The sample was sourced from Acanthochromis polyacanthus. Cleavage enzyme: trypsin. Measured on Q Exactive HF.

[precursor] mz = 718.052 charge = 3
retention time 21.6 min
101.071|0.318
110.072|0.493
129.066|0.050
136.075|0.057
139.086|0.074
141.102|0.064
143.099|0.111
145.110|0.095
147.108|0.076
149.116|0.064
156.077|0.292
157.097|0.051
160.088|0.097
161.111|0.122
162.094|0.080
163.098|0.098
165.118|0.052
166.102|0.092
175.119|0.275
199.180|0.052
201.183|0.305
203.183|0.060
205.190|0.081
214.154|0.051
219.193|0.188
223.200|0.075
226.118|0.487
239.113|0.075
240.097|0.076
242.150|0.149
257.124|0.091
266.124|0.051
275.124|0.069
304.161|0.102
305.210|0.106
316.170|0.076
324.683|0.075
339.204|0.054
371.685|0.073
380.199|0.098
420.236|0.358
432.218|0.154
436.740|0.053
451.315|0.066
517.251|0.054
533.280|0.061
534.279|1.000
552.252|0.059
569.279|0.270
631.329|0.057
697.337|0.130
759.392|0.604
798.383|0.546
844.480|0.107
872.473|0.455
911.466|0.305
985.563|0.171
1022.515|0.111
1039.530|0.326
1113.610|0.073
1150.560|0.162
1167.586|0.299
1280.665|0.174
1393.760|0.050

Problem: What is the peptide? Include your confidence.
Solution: [+304.2054]-DNPQLLQQITQHQER
Posterior probability: 0.99

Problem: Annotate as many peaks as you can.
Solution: 101.071 (immonium Q), 110.072 (immonium H), 175.119 (y1), 214.154 (internal-QL-CO), 226.118 (internal-PQ), 242.150 (internal-QL), 257.124 (internal-QQ), 266.124 (internal-QH), 304.161 (y2), 305.210 (tag ion), 339.204 (internal-PQL), 420.236 (b1), 432.218 (y3), 517.251 (b2-NH3), 534.279 (b2), 552.252 (y4-NH3), 569.279 (y4), 631.329 (b3), 697.337 (y5), 759.392 (b4), 798.383 (y6), 844.480 (a5), 872.473 (b5), 911.466 (y7), 985.563 (b6), 1039.530 (y8), 1113.610 (b7), 1150.560 (y9-NH3), 1167.586 (y9), 1280.665 (y10), 1393.760 (y11)

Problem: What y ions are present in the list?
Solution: y1, y2, y3, y4, y5, y6, y7, y8, y9, y10 and y11.

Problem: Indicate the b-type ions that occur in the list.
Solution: b1, b2, b3, b4, b5, b6 and b7.

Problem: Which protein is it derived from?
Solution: UV excision repair protein RAD23 (A0A3Q1ECZ9), residues 309 to 323.